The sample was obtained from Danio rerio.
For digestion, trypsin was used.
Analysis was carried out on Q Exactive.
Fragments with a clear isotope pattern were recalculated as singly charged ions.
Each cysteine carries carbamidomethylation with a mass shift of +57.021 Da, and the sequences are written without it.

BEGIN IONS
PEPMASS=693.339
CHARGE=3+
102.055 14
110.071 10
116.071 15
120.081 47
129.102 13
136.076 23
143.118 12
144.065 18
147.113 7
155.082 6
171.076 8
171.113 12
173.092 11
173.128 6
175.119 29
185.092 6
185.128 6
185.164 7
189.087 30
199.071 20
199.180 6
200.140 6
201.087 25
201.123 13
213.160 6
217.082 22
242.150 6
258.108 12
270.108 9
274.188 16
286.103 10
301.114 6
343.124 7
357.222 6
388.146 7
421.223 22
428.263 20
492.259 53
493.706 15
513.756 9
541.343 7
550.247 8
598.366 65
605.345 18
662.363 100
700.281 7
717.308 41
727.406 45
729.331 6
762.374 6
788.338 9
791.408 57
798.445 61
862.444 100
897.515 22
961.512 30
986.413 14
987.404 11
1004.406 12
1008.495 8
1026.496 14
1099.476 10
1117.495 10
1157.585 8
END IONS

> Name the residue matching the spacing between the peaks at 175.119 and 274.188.
Delta = 99.069; match: valine (V) (residue mass 99.068).

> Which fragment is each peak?
- imm. E, 102.06
- internal-VA-CO, 143.12
- internal-VA, 171.11
- internal-AE-CO, 173.09
- internal-SL-CO, 173.13
- y1, 175.12
- internal-IA, 185.13
- internal-LV-CO, 185.16
- a2, 189.09
- b2-H2O, 199.07
- internal-AE, 201.09
- internal-SL, 201.12
- internal-LV, 213.16
- b2, 217.08
- internal-GLA, 242.15
- internal-AEG, 258.11
- y2, 274.19
- b3-H2O, 286.10
- internal-GEN, 301.11
- b4-H2O, 343.12
- y3-CH4SO, 357.22
- internal-SGEN, 388.15
- y3, 421.22
- y4-CH4SO, 428.26
- y4, 492.26
- y5-CH4SO, 541.34
- y6-CH4SO, 598.37
- y5, 605.35
- y6, 662.36
- b7-NH3, 700.28
- b7, 717.31
- y7-CH4SO, 727.41
- b8, 788.34
- y7, 791.41
- y8-CH4SO, 798.45
- y8, 862.44
- y9-CH4SO, 897.52
- y9, 961.51
- b10-H2O, 986.41
- b10, 1004.41
- b11, 1117.50

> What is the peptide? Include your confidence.
#1 DTSGENIAESLVAEGLAM[Oxidation]VR: near certain, 99%

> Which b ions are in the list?
b2, b7, b8, b10 and b11.

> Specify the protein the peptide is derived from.
Staphylococcal nuclease domain-containing protein 1 (snd1, Q7ZT42), residues 117 to 136.

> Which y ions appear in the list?
y1, y2, y3, y4, y5, y6, y7, y8 and y9.